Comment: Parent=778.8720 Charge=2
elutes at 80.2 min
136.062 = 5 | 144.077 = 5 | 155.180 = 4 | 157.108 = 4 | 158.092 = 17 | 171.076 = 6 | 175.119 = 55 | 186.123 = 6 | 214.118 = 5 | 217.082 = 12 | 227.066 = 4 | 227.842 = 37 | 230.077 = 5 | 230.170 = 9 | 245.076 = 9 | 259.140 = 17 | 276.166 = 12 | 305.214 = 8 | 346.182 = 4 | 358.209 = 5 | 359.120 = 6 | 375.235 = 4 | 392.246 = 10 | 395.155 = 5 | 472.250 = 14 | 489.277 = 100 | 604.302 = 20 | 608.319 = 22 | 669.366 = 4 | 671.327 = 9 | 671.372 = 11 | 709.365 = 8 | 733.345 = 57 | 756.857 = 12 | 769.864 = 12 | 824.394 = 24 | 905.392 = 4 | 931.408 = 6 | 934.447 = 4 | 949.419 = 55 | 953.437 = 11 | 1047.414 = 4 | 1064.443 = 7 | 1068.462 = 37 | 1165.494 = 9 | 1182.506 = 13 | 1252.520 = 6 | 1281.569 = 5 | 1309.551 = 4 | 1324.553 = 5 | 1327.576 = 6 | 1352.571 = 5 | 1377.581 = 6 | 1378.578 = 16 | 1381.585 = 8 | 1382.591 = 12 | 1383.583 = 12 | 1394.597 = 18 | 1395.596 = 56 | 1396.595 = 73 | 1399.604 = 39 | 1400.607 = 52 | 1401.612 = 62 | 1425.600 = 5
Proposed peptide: (+304.21)-STDTDEDNVTR, 0.99
Matched intensity: 54%; Cleavages seen: 10 of 10; Neutral mass: 1555.729 Da; Residues whose order the peaks leave open: none
Peak annotations:
y4 489.277
y6 733.345
y8 949.419
y1 175.119
b7 1068.462
b5 824.394
b3 608.319
y5 604.302
y2-NH3 259.140
y1-NH3 158.092
y4-NH3 472.250
b8 1182.506
int(TD) 217.082
precursor-H2O++ 769.864
y2 276.166
b6 953.437
b1 392.246
y10 1165.494
int(DE) 245.076
tag ion 305.214
b4 709.365
y9 1064.443
int(NV-CO) 186.123
y8-H2O 931.408
int(EDN) 359.120
b9 1281.569
int(DN) 230.077
y3-NH3 358.209
int(NV) 214.118
y3 375.235
int(DE-H2O) 227.066
y9-NH3 1047.414
y1-H2O 157.108

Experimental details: In terms of species, the sample is from Homo sapiens. Recorded for this sample: method: TMTpro 18-plex, Orbitrap HCD MS2. Protease for the digest: trypsin. Precursors were fragmented using HCD.